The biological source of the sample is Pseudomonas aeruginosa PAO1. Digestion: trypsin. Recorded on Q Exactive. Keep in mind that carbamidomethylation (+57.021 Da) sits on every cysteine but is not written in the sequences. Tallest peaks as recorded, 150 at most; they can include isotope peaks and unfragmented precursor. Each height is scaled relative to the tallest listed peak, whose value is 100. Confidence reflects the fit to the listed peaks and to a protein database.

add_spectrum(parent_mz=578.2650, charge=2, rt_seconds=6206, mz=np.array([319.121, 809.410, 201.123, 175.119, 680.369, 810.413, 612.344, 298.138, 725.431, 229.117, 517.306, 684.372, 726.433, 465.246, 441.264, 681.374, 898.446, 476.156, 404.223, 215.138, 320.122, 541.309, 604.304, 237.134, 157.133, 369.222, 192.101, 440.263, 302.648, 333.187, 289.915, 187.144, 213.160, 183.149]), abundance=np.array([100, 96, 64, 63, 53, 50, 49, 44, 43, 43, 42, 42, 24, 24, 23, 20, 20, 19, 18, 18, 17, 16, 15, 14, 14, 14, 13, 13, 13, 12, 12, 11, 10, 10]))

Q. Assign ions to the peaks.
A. y1+ 175.119 | y3+ 333.187 | y4+ 404.223 | y5+ 517.306 | y6+ 680.369 | y7+ 809.410 | b3+ 476.156 | a2+ 319.121 | a2+ isotope 320.122 | y6+ isotope 681.374 | y7+ isotope 810.413

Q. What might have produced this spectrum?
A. CWEYLAGTR [99%]